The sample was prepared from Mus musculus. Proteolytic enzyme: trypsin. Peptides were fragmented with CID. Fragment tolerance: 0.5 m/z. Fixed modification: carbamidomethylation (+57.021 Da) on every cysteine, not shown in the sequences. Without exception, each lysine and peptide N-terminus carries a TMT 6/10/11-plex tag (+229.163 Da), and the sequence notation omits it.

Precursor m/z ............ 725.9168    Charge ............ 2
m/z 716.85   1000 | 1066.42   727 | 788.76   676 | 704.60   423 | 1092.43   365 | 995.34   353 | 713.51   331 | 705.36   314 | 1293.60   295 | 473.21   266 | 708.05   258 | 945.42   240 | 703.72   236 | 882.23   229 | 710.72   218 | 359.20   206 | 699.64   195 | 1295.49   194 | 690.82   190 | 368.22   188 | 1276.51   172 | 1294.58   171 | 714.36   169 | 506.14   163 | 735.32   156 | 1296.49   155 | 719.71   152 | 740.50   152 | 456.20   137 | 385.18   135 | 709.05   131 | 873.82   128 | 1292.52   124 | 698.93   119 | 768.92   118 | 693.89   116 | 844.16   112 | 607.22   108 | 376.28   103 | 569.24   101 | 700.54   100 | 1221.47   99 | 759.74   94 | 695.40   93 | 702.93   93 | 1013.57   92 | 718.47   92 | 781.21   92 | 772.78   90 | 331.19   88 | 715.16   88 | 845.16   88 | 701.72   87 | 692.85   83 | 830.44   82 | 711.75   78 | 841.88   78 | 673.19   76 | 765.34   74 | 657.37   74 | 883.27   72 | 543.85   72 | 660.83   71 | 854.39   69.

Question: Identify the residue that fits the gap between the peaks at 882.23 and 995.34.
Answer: That is a gap of 113.11, so it matches leucine or isoleucine (L/I) (residue mass 113.08).

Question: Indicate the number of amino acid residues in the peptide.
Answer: Number of residues: 10.

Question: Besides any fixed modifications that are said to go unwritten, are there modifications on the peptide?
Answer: None.

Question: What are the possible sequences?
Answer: EFTQFLAPLR
Probability: 99%

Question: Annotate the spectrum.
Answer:
mz,ion
385.18,y3
456.20,y4
569.24,y5
945.42,y8
473.21,y8++
1092.43,y9
359.20,b1
506.14,b2
607.22,b3
735.32,b4
882.23,b5
995.34,b6
1066.42,b7
1276.51,b9
331.19,a1
854.39,a5
716.85,precursor-H2O++
883.27,b5 isotope

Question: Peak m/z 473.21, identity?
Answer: m/z 473.21: y8++, the last 8 residues (TQFLAPLR), charge 2+.

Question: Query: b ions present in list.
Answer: b1, b2, b3, b4, b5, b6, b7 and b9.

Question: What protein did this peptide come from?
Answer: Protein tyrosine phosphatase domain-containing protein 1 (Ptpdc1, Q6NZK8), residues 239 to 248.

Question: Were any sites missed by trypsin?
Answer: Zero.